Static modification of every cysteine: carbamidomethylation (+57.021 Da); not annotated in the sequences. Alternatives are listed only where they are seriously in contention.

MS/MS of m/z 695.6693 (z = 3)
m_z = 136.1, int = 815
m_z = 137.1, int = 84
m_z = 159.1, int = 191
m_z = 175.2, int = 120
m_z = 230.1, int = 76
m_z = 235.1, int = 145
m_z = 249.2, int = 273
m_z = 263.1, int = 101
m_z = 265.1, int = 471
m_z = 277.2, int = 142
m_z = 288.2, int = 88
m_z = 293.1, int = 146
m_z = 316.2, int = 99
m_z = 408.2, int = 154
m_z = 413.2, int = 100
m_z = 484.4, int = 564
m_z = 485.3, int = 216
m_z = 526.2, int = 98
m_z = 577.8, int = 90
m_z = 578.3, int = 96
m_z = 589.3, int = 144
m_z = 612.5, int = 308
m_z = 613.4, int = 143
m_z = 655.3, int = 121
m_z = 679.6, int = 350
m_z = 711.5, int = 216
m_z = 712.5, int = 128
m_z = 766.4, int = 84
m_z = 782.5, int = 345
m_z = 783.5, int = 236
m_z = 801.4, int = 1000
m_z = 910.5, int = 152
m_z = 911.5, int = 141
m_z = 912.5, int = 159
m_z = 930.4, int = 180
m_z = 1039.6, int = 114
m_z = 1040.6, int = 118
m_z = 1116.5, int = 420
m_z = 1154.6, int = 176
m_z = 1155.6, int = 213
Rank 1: YEDFDNFDEQAVKPVIR (confident)
Error: +0.5 ppm
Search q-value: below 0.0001
Protein match: DNA-directed RNA polymerase subunit omega (rpoZ, Q10YY8)
Observed mass: 2083.986 Da
Fragment annotation: {"136.1": "Imm-Y", "175.2": "y(1)", "265.1": "a(2)", "288.2": "y(2)", "293.1": "b(2)", "408.2": "b(3)", "484.4": "y(4)", "485.3": "y(4) 13C", "577.8": "y(10)(2+)", "612.5": "y(5)", "613.4": "y(5) 13C", "711.5": "y(6)", "712.5": "y(6) 13C", "782.5": "y(7)", "801.4": "b(13)(2+)", "910.5": "y(8)", "1039.6": "y(9)", "1154.6": "y(10)"}

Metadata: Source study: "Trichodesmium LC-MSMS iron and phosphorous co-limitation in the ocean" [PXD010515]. Sample species: Trichodesmium erythraeum IMS101. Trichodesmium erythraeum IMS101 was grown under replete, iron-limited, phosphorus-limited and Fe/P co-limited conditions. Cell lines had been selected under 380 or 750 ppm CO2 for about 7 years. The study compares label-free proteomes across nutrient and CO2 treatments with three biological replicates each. Recorded for this sample: strain: IMS101. The digest was prepared with trypsin. Which instrument? Orbitrap Fusion. Fragment tolerance: 0.5 m/z.